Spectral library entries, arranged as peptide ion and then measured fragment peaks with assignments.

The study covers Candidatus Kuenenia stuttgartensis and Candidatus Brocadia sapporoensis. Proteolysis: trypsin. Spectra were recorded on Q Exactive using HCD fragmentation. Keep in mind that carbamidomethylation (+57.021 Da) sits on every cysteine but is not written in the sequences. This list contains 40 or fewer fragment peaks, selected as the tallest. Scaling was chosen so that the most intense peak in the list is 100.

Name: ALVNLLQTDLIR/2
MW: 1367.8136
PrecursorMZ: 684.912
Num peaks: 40
120.081 64
127.050 14
127.087 15
129.102 57
130.065 20
136.075 77
141.102 15
147.113 19
157.133 78 a2
159.091 17
172.071 16
175.119 63 y1
185.128 100 b2
185.164 21
197.128 14
200.139 32 int. NL-CO
214.118 28 int. VN
215.138 15
227.113 22
228.134 22 int. NL
251.149 14
284.196 14 b3
285.009 13
299.171 16
327.202 18 int. LVN
359.027 42
398.239 18 b4
401.286 37 y3
466.302 14
516.313 14 y4
616.175 17
617.183 20
617.360 23 y5
745.418 59 y6
765.369 41
858.501 87 y7
971.585 30 y8
1068.602 14 y9-NH3
1085.628 70 y9
1184.696 13 y10
Confidence: very high, 99%

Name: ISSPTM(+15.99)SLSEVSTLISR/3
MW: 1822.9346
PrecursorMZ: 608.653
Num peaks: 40
129.103 86
130.066 22
130.087 30
133.043 19
136.076 81
141.102 16
147.114 36
159.092 26
167.056 18
173.129 38 a2
175.120 62 y1
183.114 32 b2-H2O
187.144 19 int. TL-CO
189.087 17 int. ST
199.072 21 int. SE-H2O
199.182 22
201.125 79 b2
213.088 16
215.139 16 int. TL
217.083 22 int. SE
225.043 32
229.118 26 int. EV
239.096 42
245.128 17 y2-NH3
262.152 49 y2
270.146 21 b3-H2O
272.174 20
284.161 16
355.165 18
375.237 46 y3
407.232 15
471.297 17 y4-NH3
488.323 39 y4
589.372 38 y5
640.382 16
676.403 100 y6
702.316 21 b7-H2O
775.470 38 y7
904.513 14 y8
991.541 42 y9
Confidence: very high, 99%

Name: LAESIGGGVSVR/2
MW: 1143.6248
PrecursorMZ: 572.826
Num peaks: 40
84.045 6 imm(E-H2O)
84.082 18
86.097 94 imm(L/I)
102.056 11 imm(E)
110.072 100
119.050 6
120.082 13
129.103 21
136.076 54
138.067 8
147.113 7
157.134 42 a2
158.093 8 y1-NH3
173.129 6
175.120 33 y1
178.134 9
185.129 53 b2
185.165 8
199.072 7
201.087 8 int. AE
221.129 14
223.156 53
232.141 15
237.124 8
251.151 44
270.110 7 int. AES-H2O
288.119 6 int. AES
314.173 6 b3
332.209 11
383.195 11 b4-H2O
555.300 9
631.355 80 y7
680.376 24
744.440 17 y8
795.401 11
831.471 25 y9
894.471 30
960.516 15 y10
1007.557 13
1031.551 7 y11
Confidence: high, 90%

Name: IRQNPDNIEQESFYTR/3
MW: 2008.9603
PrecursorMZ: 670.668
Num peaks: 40
141.102 32
147.113 100
155.082 28
157.061 24
159.113 23
169.097 31
169.134 62
171.077 29
173.129 40
175.120 66 y1
183.113 26
183.150 26
185.166 23
189.088 26
199.181 33
200.140 33
201.125 42
213.088 28
215.140 24
217.082 31
235.058 29
240.099 29
246.182 30
285.121 24
327.132 37 int. NPD
360.030 24
361.029 27
375.118 26
393.129 39
512.296 34 b4
586.303 24 y4
673.335 59 y5
724.381 49 b6
730.364 30
750.373 29
802.383 45 y6
838.419 81 b7
930.440 47 y7
933.459 38
1059.487 46 y8
Confidence: high, 90%